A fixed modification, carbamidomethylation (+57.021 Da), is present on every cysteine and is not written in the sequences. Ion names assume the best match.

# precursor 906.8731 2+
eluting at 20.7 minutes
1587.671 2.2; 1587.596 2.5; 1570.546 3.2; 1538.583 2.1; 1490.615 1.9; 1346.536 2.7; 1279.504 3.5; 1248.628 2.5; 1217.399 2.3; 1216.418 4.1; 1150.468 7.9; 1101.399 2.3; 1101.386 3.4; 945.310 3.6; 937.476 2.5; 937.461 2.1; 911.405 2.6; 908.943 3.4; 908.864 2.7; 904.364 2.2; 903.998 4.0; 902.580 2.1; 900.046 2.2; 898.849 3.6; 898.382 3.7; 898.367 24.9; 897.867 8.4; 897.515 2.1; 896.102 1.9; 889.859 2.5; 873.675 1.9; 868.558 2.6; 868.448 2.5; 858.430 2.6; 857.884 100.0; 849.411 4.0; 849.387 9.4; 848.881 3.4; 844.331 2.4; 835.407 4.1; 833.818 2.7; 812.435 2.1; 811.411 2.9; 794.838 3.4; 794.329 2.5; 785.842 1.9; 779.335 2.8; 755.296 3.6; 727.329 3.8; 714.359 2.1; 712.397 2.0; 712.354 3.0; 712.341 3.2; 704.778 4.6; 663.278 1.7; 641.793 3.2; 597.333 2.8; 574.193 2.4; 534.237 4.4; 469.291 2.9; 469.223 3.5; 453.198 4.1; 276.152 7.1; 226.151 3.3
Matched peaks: 276.15 -> y2; 534.24 -> y4; 663.28 -> y5; 945.31 -> y7; 1101.40 -> y9; 1216.42 -> y10; 1587.60 -> y13; 226.15 -> b2; 597.33 -> b5; 712.35 -> b6; 811.41 -> b7; 868.45 -> b8; 1150.47 -> b10; 1279.50 -> b11; 704.78 -> b12^2; 833.82 -> b14^2; 904.36 -> y8-H3PO4; 1570.55 -> y13-NH3; 937.46 -> b9-H3PO4; 857.88 -> precursor-H3PO4^2; 897.87 -> precursor-H2O^2; 898.37 -> precursor-NH3^2
Ranked matches:
  KPEIEDVGS[Phospho]DEEEEK (prob. 0.99)
PTMs: phosphorylation on S9 | Elemental formula: C71H114N17O36P | Monoisotopic mass: 1811.7350 Da | Backbone bonds with an ion: 10 of 14 | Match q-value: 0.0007 | Observed mass: 1811.732 Da | Cleavage: one end was not made by the enzyme | Order not fixed by the main ion series: K1-P2, E3-E5, S9-D10

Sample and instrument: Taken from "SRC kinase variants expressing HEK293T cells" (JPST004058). The sample under study is from Homo sapiens. Conditions of this sample: strain: HEK293T; material: cell lysate; extract: TiO2 phosphopeptide enrichment. Cleavage enzyme: trypsin.